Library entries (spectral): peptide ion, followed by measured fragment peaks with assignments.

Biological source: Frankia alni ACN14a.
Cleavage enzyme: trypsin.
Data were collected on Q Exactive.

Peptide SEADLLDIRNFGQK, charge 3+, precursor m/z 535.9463
- 120.081 : 13 [immonium F]
- 126.055 : 26
- 129.102 : 29 [y1-18]
- 130.087 : 16 [y1-17]
- 136.076 : 10
- 141.066 : 4
- 144.065 : 7
- 147.113 : 29 [y1]
- 149.045 : 9
- 154.050 : 29
- 155.081 : 4
- 157.133 : 3
- 159.076 : 4 [internal-AD-28]
- 159.091 : 3
- 167.055 : 17
- 171.077 : 27
- 171.149 : 51
- 172.060 : 4
- 173.092 : 6 [internal-EA-28]
- 175.119 : 8
- 185.165 : 5
- 187.071 : 5 [internal-AD]
- 189.087 : 100 [a2]
- 199.071 : 3 [b2-18]
- 199.144 : 14
- 199.180 : 6
- 201.087 : 7 [internal-EA]
- 201.123 : 14 [internal-DL-28]
- 213.159 : 4
- 217.082 : 65 [b2]
- 223.064 : 6
- 229.118 : 11 [internal-DL]
- 239.094 : 7
- 240.133 : 4 [y4^2]
- 257.160 : 4 [y2-18]
- 258.144 : 6 [y2-17]
- 260.196 : 4
- 270.109 : 3 [b3-18]
- 281.051 : 9
- 288.118 : 6 [b3]
- 299.062 : 96
- 300.156 : 20 [internal-ADL]
- 332.193 : 5 [y3]
- 342.203 : 4 [internal-DLL]
- 344.976 : 6
- 351.141 : 24
- 359.028 : 15
- 379.136 : 15
- 400.229 : 5
- 415.037 : 35
- 423.236 : 5 [y7-17^2]
- 431.748 : 36 [y7^2]
- 479.265 : 3 [y4]
- 489.262 : 10 [y8^2]
- 498.206 : 7
- 503.112 : 6
- 526.203 : 12
- 545.803 : 20 [y9^2]
- 546.799 : 4
- 588.324 : 5
- 602.347 : 30 [y10^2]
- 625.273 : 13
- 635.349 : 5
- 651.345 : 4 [y11-17^2]
- 659.859 : 22 [y11^2]
- 686.368 : 4 [y12-18^2]
- 686.863 : 6 [y12-17^2]
- 695.378 : 53 [y12^2]
- 703.849 : 6
- 704.347 : 7
- 716.380 : 5
- 717.385 : 5
- 724.339 : 4
- 734.391 : 4
- 749.408 : 6 [y6]
- 750.895 : 5 [y13-18^2]
- 753.376 : 5
- 760.403 : 3
- 772.340 : 6
- 782.422 : 12
- 801.477 : 4
- 831.415 : 3
- 832.416 : 4
- 845.459 : 5 [y7-17]
- 849.423 : 3
- 862.493 : 18 [y7]
- 872.520 : 15
- 881.489 : 8
- 944.495 : 4
- 960.493 : 9 [y8-17]
- 977.515 : 21 [y8]
- 1028.553 : 7
- 1030.566 : 5
- 1058.563 : 6
- 1073.579 : 3 [y9-17]
- 1090.604 : 10 [y9]
- 1115.581 : 7
- 1172.612 : 3
- 1243.656 : 8
- 1244.644 : 6
Estimated confidence: secure

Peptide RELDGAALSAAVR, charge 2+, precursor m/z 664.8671
- 101.071 : 6
- 102.056 : 7 [immonium E]
- 110.072 : 88
- 112.087 : 7 [immonium R-17]
- 120.081 : 5
- 129.102 : 53
- 130.086 : 11
- 136.076 : 25
- 141.102 : 5
- 142.097 : 4
- 143.118 : 5
- 147.113 : 18
- 155.117 : 4
- 157.096 : 11
- 157.109 : 11 [y1-18]
- 157.134 : 25
- 158.092 : 14 [y1-17]
- 159.091 : 11
- 169.097 : 4
- 169.134 : 37
- 171.113 : 6
- 173.129 : 5
- 175.119 : 100 [y1]
- 183.112 : 5
- 183.149 : 6
- 185.093 : 4
- 185.128 : 14
- 187.144 : 37
- 195.088 : 16
- 197.128 : 27
- 199.107 : 5
- 201.087 : 16
- 201.125 : 5
- 204.134 : 5
- 211.144 : 6
- 213.159 : 5
- 215.139 : 19
- 228.135 : 4
- 241.130 : 5
- 252.109 : 18
- 255.143 : 6
- 257.160 : 14 [y2-17]
- 272.171 : 6
- 274.187 : 14 [y2]
- 277.119 : 6
- 291.165 : 6
- 322.189 : 6
- 326.172 : 5
- 390.200 : 4
- 391.206 : 8
- 397.207 : 4
- 415.223 : 5
- 441.198 : 5
- 448.236 : 5 [b9-18^2]
- 457.245 : 5 [b9^2]
- 470.272 : 20
- 493.240 : 4
- 514.262 : 55 [b4]
- 535.344 : 5
- 573.274 : 31
- 591.270 : 4
- 602.325 : 5
- 620.277 : 7
- 643.354 : 4
- 646.372 : 15
- 647.366 : 7
- 655.854 : 28 [parent-18^2]
- 656.354 : 65 [parent-17^2]
- 676.372 : 6
- 693.806 : 6
- 705.363 : 16
- 714.386 : 5
- 752.356 : 14
- 761.434 : 5
- 785.435 : 13
- 813.438 : 7
- 815.472 : 52 [y9]
- 816.346 : 12
- 816.485 : 17
- 820.391 : 17
- 826.427 : 5 [b8]
- 888.540 : 4
- 899.417 : 15
- 930.495 : 5 [y10]
- 949.423 : 33
- 971.397 : 13
- 974.496 : 12
- 985.502 : 6
- 986.464 : 7
- 1043.590 : 6 [y11]
- 1048.490 : 7
- 1051.500 : 5
- 1055.553 : 7 [b11]
- 1103.565 : 7
- 1115.501 : 8
- 1126.626 : 6 [a12]
- 1145.553 : 14
- 1154.627 : 6 [b12]
- 1172.617 : 8 [y12]
- 1190.645 : 5
Estimated confidence: secure

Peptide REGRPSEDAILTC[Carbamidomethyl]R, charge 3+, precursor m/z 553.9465
- 115.087 : 5
- 116.059 : 13
- 129.092 : 4
- 129.102 : 53
- 130.086 : 13
- 133.043 : 5 [immonium C(cam)]
- 144.053 : 11
- 147.113 : 16
- 157.109 : 4 [y1-18]
- 157.133 : 49 [internal-AI-28]
- 158.092 : 14 [y1-17]
- 159.113 : 27
- 169.098 : 5
- 175.119 : 57 [y1]
- 185.092 : 5 [internal-PS]
- 185.129 : 33 [internal-AI]
- 187.107 : 5
- 202.132 : 10
- 216.134 : 4
- 216.602 : 4
- 231.098 : 5
- 234.121 : 4
- 244.130 : 5
- 250.140 : 21 [b4^2]
- 259.152 : 34
- 263.139 : 13
- 274.163 : 17
- 275.171 : 13
- 286.150 : 5 [b2]
- 291.142 : 18
- 303.165 : 5
- 318.123 : 12 [y2-17]
- 352.200 : 5
- 369.222 : 6
- 392.706 : 5
- 393.202 : 5
- 406.704 : 11 [b7^2]
- 415.220 : 4
- 415.711 : 12 [y7-18^2]
- 428.224 : 12
- 429.159 : 5 [internal-PSED]
- 432.258 : 9
- 436.197 : 15 [y3]
- 440.227 : 22 [internal-EGRP]
- 455.706 : 15 [b8-17^2]
- 457.258 : 5
- 464.218 : 100 [b8^2]
- 475.214 : 10
- 482.246 : 11 [b4-17]
- 491.221 : 5 [b9-17^2]
- 499.734 : 18 [b9^2]
- 507.764 : 5
- 523.609 : 16
- 524.554 : 4
- 533.926 : 5
- 534.266 : 15
- 534.790 : 4
- 539.270 : 15
- 539.942 : 12
- 542.281 : 17
- 543.944 : 4
- 545.788 : 10
- 547.278 : 13 [b10-18^2]
- 547.943 : 26 [parent-18^3]
- 548.273 : 63 [parent-17^3]
- 556.279 : 29 [b10^2]
- 569.218 : 5
- 604.264 : 5
- 612.821 : 19 [b11^2]
- 640.262 : 5
- 641.330 : 5
- 641.841 : 6
- 648.331 : 6
- 649.342 : 8
- 654.336 : 11 [b12-18^2]
- 662.365 : 16 [y5]
- 663.346 : 21 [b12^2]
- 666.329 : 4 [b6-17]
- 679.301 : 6
- 687.843 : 16 [y12^2]
- 711.342 : 5
- 727.380 : 4
- 729.359 : 5
- 731.385 : 5
- 733.404 : 56 [y6]
- 734.418 : 18
- 743.364 : 21 [b13^2]
- 752.361 : 17 [y13^2]
- 752.872 : 5
- 775.363 : 5
- 782.386 : 5
- 788.379 : 100
- 800.893 : 23
- 808.342 : 10
- 848.428 : 14 [y7]
- 863.428 : 4
- 879.453 : 35
- 910.400 : 9 [b8-17]
- 981.435 : 10 [b9-17]
- 1161.559 : 5 [y10]
Estimated confidence: secure